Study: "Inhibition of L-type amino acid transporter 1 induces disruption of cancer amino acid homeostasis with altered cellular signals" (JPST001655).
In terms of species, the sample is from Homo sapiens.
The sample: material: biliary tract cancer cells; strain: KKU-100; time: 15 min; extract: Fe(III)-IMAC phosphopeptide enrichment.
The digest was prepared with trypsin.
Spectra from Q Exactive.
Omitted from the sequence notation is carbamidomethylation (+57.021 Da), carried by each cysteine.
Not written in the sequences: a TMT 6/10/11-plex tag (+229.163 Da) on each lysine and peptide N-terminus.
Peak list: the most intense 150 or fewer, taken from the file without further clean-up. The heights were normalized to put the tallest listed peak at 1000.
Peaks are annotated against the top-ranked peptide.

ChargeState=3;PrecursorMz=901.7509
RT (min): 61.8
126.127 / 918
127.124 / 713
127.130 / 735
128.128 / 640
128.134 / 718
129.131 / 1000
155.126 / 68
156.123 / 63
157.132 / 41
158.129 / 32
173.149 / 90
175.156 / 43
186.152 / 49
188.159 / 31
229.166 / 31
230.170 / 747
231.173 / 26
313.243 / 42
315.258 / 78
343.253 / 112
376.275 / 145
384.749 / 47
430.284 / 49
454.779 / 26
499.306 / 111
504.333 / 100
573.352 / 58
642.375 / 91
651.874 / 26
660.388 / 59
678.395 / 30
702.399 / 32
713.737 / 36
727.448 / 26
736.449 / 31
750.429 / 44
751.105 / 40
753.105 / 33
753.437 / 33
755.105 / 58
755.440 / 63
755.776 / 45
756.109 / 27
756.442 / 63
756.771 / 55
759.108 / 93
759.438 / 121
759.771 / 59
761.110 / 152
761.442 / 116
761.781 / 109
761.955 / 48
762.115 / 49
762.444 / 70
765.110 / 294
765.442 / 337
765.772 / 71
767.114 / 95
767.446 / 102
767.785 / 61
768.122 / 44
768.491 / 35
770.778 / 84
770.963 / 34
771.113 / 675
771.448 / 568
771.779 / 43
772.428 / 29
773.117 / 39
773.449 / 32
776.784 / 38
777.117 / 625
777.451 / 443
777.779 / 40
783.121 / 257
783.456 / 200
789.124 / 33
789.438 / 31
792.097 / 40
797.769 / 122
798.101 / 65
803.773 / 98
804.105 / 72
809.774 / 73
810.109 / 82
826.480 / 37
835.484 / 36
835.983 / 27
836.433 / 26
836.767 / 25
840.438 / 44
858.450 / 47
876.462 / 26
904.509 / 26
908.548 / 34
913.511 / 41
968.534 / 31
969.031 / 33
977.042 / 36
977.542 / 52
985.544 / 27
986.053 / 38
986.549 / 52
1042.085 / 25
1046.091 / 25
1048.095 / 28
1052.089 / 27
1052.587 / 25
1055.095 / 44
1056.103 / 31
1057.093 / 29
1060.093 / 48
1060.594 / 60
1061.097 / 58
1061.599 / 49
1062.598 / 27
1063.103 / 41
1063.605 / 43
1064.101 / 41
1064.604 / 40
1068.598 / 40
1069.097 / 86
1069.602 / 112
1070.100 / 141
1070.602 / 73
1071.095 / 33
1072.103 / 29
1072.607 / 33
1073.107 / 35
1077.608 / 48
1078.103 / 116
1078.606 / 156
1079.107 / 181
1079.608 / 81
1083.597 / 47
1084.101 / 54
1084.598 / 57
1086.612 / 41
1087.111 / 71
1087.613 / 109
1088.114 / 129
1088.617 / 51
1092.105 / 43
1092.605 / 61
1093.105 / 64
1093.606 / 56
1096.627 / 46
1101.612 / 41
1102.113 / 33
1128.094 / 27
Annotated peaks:
376.275  y1 +K
504.333  y2 +Q
343.253  b1 +L
430.284  b2 +S
573.352  y3-98
660.388  y4-98
789.438  y5-98
876.462  y6-98
499.306  b3-98
768.491  b5-98
384.749  b5-98(2+)
315.258  a1
230.170  tag ion
126.127  tag reporter
127.124  tag reporter
127.130  tag reporter
128.128  tag reporter
128.134  tag reporter
129.131  tag reporter
231.173  tag ion M+1
Putative IDs:
* LSS[+79.9663]LRAS[+79.9663]TS[+79.9663]KSESS[+79.9663]QK (0.20)
* LSS[+79.9663]LRAST[+79.9663]S[+79.9663]KSESS[+79.9663]QK (0.15)
* LSS[+79.9663]LRAS[+79.9663]T[+79.9663]SKSESS[+79.9663]QK (0.15)
Too few site-determining ions to place the modification firmly.
Measured neutral mass: 2702.231 Da